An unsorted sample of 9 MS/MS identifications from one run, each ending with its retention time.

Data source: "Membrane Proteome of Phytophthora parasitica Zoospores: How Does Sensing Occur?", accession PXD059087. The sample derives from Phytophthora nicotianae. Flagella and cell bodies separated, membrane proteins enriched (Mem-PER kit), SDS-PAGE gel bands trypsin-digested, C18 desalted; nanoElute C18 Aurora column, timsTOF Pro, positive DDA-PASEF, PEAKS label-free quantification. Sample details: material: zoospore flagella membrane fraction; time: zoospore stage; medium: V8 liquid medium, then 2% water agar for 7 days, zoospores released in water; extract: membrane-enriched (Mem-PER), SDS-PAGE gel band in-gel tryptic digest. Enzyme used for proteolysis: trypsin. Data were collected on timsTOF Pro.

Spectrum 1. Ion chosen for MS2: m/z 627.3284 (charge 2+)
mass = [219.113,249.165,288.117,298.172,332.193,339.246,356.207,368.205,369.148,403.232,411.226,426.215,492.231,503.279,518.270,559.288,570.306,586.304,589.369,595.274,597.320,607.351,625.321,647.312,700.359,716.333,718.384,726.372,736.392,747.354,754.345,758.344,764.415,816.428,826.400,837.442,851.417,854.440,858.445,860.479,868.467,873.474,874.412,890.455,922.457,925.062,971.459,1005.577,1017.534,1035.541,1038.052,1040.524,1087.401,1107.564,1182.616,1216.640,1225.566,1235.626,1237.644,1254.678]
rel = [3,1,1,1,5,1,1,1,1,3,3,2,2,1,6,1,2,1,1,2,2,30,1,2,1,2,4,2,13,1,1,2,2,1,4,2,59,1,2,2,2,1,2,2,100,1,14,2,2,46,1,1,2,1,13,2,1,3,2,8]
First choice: AFLADEPVTYK
Posterior probability: 99%
Annotated peaks: 411.226 -> y3; 607.351 -> y5; 736.392 -> y6; 851.417 -> y7; 426.215 -> y7^2; 922.457 -> y8; 1035.541 -> y9; 1182.616 -> y10; 219.113 -> b2; 332.193 -> b3; 403.232 -> b4; 518.270 -> b5; 647.312 -> b6; 1107.564 -> b10; 718.384 -> y6-H2O; 1017.534 -> y9-H2O
RT: 25.2 min

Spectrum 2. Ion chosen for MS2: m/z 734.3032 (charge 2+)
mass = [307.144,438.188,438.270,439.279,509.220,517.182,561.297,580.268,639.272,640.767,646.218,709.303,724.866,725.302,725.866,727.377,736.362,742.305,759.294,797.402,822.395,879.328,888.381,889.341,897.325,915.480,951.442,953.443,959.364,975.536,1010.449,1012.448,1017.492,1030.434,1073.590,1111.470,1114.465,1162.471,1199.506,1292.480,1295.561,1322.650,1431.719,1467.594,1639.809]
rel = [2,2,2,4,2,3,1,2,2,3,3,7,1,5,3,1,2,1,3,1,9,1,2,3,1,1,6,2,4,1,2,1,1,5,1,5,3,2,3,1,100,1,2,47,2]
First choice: GDPSC(cam)EIEAAMC(cam)K
Posterior probability: 99%
Annotated peaks: 307.144 -> y2; 438.188 -> y3; 509.220 -> y4; 580.268 -> y5; 709.303 -> y6; 822.395 -> y7; 951.442 -> y8; 1111.470 -> y9; 1295.561 -> y11; 517.182 -> b5; 646.218 -> b6; 759.294 -> b7; 959.364 -> b9; 1030.434 -> b10; 639.272 -> y11-H2O^2; 725.302 -> precursor-H2O^2
RT: 24.0 min

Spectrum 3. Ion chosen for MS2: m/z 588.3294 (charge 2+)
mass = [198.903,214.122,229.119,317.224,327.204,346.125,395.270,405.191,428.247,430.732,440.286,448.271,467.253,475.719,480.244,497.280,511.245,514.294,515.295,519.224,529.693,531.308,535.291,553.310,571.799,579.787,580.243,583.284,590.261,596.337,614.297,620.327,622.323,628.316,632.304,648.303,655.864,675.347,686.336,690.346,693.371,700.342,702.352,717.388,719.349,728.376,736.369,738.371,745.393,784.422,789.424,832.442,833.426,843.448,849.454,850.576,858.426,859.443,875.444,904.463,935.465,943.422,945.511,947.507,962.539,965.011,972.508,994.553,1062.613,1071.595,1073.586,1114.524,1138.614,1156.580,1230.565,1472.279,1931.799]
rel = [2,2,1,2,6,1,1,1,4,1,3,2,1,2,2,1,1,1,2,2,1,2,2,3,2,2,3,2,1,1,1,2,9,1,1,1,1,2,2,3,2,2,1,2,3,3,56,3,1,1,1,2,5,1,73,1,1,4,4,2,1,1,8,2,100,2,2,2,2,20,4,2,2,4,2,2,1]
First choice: NVLLNSSMVAK
Posterior probability: 99%
Annotated peaks: 317.224 -> y3; 535.291 -> y5; 622.323 -> y6; 736.369 -> y7; 849.454 -> y8; 962.539 -> y9; 531.308 -> y10^2; 214.122 -> b2; 327.204 -> b3; 440.286 -> b4; 859.443 -> b8; 719.349 -> y7-NH3; 945.511 -> y9-NH3
RT: 22.6 min

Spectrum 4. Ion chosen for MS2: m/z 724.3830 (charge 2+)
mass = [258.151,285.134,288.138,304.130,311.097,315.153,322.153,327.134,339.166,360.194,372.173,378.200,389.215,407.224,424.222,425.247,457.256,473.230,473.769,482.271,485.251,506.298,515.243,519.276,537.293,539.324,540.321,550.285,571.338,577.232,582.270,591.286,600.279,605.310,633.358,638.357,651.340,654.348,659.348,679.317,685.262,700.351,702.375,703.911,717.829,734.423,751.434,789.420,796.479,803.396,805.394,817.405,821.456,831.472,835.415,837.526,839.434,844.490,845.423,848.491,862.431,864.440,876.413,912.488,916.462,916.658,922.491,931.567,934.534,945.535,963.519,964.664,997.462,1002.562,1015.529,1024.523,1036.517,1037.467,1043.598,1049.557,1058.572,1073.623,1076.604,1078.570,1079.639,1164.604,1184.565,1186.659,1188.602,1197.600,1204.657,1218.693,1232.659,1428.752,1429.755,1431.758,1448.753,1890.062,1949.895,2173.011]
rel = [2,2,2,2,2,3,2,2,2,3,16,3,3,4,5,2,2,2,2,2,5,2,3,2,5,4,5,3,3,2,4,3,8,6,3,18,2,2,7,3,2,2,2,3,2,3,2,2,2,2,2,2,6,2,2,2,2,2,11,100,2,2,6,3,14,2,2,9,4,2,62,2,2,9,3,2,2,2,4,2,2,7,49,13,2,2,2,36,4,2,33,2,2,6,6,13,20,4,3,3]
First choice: GWQIDPITLNYK
Posterior probability: 99%
Annotated peaks: 424.222 -> y3; 537.293 -> y4; 638.357 -> y5; 751.434 -> y6; 848.491 -> y7; 963.519 -> y8; 1076.604 -> y9; 1204.657 -> y10; 372.173 -> b3; 485.251 -> b4; 600.279 -> b5; 734.423 -> y6-NH3; 831.472 -> y7-NH3; 1058.572 -> y9-H2O; 1186.659 -> y10-H2O; 582.270 -> b5-H2O; 679.317 -> b6-H2O; 457.256 -> a4; 539.324 -> int PITLN
RT: 33.9 min

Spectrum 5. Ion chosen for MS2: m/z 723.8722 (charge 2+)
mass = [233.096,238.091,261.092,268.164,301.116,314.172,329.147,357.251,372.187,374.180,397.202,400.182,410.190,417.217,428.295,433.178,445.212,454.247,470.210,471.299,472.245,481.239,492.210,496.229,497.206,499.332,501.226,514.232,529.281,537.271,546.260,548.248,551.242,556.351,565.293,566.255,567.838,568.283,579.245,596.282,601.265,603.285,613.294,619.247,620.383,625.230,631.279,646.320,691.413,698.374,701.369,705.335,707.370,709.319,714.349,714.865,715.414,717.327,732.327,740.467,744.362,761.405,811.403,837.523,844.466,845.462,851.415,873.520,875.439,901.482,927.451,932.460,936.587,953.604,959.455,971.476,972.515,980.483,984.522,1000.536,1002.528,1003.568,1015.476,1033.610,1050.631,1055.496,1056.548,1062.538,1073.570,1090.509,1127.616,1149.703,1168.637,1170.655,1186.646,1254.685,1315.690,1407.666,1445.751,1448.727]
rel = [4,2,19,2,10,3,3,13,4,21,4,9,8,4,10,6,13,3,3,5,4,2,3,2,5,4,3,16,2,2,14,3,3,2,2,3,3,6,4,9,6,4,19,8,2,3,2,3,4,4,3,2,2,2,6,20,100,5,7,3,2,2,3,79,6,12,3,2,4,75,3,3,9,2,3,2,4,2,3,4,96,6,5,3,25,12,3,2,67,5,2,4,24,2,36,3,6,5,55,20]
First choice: MEIATGEPFNPIK
Posterior probability: 99%
Annotated peaks: 357.251 -> y3; 471.299 -> y4; 715.414 -> y6; 844.466 -> y7; 901.482 -> y8; 1002.528 -> y9; 1073.570 -> y10; 1186.646 -> y11; 1315.690 -> y12; 261.092 -> b2; 374.180 -> b3; 445.212 -> b4; 546.260 -> b5; 603.285 -> b6; 732.327 -> b7; 1090.509 -> b10; 698.374 -> y6-NH3; 984.522 -> y9-H2O; 1056.548 -> y10-NH3; 1168.637 -> y11-H2O; 233.096 -> a2; 417.217 -> a4; 714.865 -> precursor-H2O^2; 314.172 -> int EIA
RT: 30.1 min

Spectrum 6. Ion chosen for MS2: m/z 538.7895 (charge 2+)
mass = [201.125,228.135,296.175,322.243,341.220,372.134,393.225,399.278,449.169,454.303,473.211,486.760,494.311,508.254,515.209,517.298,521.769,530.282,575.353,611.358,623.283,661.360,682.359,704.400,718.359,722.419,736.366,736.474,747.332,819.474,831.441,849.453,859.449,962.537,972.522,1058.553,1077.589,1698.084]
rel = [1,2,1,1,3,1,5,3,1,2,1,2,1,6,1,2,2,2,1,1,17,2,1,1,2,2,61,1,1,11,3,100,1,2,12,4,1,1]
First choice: NILLDDAFR
Posterior probability: 99%
Annotated peaks: 393.225 -> y3; 508.254 -> y4; 623.283 -> y5; 736.366 -> y6; 849.453 -> y7; 962.537 -> y8; 228.135 -> b2; 341.220 -> b3; 454.303 -> b4; 718.359 -> y6-H2O; 831.441 -> y7-H2O; 530.282 -> precursor-NH3^2; 449.169 -> int DDAF
RT: 31.6 min

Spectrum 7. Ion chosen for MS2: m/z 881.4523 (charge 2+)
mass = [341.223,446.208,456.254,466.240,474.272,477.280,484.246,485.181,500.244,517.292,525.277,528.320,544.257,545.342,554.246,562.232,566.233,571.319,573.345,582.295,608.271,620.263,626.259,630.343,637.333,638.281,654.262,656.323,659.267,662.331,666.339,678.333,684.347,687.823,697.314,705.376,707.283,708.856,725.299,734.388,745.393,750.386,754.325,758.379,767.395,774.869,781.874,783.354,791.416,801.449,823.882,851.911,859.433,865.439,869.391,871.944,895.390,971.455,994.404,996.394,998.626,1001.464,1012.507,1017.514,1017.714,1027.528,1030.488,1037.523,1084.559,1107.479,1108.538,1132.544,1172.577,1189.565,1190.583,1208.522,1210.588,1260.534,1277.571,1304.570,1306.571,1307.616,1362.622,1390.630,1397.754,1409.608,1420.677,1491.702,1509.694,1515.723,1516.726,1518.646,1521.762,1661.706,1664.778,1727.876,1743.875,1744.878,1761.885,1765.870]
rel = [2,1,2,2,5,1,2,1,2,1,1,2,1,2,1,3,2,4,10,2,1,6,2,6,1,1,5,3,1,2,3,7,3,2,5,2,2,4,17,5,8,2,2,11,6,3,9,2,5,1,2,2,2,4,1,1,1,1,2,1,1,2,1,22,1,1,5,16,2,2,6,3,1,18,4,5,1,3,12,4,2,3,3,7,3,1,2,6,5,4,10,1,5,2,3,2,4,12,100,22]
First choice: FVVQVGDPELGNAFNR
Posterior probability: 99%
Annotated peaks: 678.333 -> y6; 791.416 -> y7; 1017.514 -> y9; 1132.544 -> y10; 1189.565 -> y11; 708.856 -> y13^2; 758.379 -> y14^2; 474.272 -> b4; 573.345 -> b5; 745.393 -> b7; 1084.559 -> b10; 456.254 -> b4-H2O; 545.342 -> a5
Looks chimeric with: IGVAIGSDQWYPEVAR (2+, m/z 880.96): 571.319 -> y5; 734.388 -> y6; 1027.528 -> b10; 1190.583 -> b11
RT: 32.9 min

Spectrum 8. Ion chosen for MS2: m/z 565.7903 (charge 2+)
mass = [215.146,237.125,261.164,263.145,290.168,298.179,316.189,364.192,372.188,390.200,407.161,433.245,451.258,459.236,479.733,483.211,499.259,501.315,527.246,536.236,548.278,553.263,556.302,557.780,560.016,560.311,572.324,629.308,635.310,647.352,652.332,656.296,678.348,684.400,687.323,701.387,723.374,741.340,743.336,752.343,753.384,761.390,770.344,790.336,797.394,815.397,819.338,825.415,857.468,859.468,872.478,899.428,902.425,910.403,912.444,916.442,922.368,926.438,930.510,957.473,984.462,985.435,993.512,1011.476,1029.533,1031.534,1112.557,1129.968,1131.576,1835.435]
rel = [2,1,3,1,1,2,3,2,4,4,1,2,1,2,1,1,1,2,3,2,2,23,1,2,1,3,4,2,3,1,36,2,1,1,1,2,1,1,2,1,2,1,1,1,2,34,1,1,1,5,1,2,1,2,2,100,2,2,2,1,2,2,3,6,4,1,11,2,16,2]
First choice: TLTYVYENK
Posterior probability: 99%
Annotated peaks: 390.200 -> y3; 553.263 -> y4; 652.332 -> y5; 815.397 -> y6; 916.442 -> y7; 1029.533 -> y8; 316.189 -> b3; 984.462 -> b8; 372.188 -> y3-H2O; 536.236 -> y4-NH3; 635.310 -> y5-NH3; 797.394 -> y6-H2O; 899.428 -> y7-NH3; 298.179 -> b3-H2O; 560.311 -> b5-H2O; 723.374 -> b6-H2O; 407.161 -> int YEN
RT: 15.7 min

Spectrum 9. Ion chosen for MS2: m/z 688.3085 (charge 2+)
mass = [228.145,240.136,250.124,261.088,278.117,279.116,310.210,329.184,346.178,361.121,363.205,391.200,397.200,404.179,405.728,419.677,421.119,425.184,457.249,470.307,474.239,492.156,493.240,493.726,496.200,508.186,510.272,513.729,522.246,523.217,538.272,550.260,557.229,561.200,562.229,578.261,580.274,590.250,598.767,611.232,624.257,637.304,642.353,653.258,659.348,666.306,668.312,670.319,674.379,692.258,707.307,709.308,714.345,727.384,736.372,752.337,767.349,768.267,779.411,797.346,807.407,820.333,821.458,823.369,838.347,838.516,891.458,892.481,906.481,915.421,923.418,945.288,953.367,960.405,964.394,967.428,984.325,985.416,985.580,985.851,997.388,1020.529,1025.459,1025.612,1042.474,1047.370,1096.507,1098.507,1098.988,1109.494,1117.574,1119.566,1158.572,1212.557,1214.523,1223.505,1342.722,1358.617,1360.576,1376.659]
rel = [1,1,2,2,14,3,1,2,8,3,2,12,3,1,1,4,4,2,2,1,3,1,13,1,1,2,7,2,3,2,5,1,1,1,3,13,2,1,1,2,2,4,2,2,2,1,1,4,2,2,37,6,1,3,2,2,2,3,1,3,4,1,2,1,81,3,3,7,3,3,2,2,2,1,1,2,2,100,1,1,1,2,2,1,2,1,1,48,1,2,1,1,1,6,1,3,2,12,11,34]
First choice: YNIFMEC(cam)AEAK
Posterior probability: 99%
Annotated peaks: 578.261 -> y5; 707.307 -> y6; 838.347 -> y7; 419.677 -> y7^2; 985.416 -> y8; 1098.507 -> y9; 1212.557 -> y10; 278.117 -> b2; 391.200 -> b3; 538.272 -> b4; 329.184 -> y3-H2O; 820.333 -> y7-H2O; 261.088 -> b2-NH3; 250.124 -> a2; 363.205 -> a3; 510.272 -> a4; 279.116 -> int FM; 361.121 -> int EC(cam)A
RT: 27.0 min